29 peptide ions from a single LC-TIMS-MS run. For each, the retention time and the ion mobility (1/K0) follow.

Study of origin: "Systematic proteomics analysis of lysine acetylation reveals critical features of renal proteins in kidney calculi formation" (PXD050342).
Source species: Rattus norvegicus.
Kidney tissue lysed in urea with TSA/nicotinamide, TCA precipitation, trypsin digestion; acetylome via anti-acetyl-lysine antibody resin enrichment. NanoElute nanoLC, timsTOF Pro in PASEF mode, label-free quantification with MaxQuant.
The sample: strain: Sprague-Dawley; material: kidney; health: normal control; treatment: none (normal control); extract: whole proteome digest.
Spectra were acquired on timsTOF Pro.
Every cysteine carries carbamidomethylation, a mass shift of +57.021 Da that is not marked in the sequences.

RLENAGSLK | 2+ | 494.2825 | 8.3 min | 0.889
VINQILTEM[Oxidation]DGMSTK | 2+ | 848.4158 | 42.8 min | 1.092
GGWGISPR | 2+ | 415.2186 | 28.4 min | 0.794
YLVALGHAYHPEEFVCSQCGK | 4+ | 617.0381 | 49.8 min | 0.906
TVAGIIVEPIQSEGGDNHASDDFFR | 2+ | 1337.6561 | 69.6 min | 1.349
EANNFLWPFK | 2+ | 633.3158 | 78.3 min | 0.933
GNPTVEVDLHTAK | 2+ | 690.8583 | 25.0 min | 1.026
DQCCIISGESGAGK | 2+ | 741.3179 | 19.9 min | 0.992
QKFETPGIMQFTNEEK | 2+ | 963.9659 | 50.4 min | 1.157
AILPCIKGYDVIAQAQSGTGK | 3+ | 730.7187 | 62.1 min | 1.014
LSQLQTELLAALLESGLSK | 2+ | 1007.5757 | 85.0 min | 1.244
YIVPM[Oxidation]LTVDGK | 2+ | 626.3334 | 53.7 min | 0.959
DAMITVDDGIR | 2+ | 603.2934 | 43.5 min | 0.961
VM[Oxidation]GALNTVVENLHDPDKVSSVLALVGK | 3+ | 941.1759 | 78.8 min | 1.109
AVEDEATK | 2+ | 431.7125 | 6.6 min | 0.775
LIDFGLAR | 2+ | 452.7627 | 55.6 min | 0.826
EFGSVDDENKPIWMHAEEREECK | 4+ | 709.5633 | 37.9 min | 0.942
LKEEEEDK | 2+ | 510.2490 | 6.3 min | 0.873
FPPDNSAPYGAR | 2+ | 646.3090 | 26.3 min | 0.956
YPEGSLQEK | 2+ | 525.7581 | 13.2 min | 0.871
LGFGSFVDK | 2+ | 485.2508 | 50.7 min | 0.823
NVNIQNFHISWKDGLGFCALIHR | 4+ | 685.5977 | 77.0 min | 0.903
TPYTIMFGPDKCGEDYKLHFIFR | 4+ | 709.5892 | 72.2 min | 0.946
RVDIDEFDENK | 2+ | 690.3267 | 27.5 min | 0.995
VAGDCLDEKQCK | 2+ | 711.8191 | 8.2 min | 1.022
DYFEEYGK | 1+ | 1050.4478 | 32.3 min | 1.371
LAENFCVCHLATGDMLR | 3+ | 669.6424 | 58.9 min | 0.876
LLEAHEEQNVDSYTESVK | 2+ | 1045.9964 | 31.9 min | 1.217
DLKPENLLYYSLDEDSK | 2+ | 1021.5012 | 71.4 min | 1.209